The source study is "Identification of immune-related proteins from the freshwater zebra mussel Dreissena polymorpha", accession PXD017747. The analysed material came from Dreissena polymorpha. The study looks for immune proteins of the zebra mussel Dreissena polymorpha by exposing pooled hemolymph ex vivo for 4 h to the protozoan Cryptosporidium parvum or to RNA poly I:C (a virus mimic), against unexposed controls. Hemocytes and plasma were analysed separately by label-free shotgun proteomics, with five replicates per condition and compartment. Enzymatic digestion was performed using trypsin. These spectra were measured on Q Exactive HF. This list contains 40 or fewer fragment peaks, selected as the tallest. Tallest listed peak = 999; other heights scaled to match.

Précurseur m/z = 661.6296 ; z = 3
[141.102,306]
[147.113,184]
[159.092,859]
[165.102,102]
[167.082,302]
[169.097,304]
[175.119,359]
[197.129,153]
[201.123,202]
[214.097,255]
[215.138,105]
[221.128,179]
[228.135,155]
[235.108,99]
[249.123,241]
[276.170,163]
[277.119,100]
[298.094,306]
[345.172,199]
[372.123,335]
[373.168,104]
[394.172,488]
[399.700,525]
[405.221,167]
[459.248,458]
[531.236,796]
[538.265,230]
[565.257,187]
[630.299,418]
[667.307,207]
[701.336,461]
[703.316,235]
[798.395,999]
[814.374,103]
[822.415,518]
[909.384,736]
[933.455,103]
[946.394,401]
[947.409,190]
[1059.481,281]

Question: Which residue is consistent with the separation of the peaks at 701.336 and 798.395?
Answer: The gap amounts to 97.059; the matching residue is proline (P) at residue mass 97.053.

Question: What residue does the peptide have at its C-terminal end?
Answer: K, that is, lysine.

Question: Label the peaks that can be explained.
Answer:
  147.113 y1
  394.172 y3
  531.236 y4
  630.299 y5
  701.336 y6
  798.395 y7
  399.700 y7^2
  372.123 b3
  909.384 b7
  538.265 int FKFD
  565.257 int PAVHC[+57.0215]

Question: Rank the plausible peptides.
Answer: [-17.0265]-QMEFKFDFEPAVHC[+57.0215]SK [near certain]

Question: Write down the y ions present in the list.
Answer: y1, y3, y4, y5, y6 and y7.

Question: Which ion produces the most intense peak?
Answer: The peak at m/z 798.395 belongs to y7, i.e. the last 7 residues (PAVHCSK), charge 1+.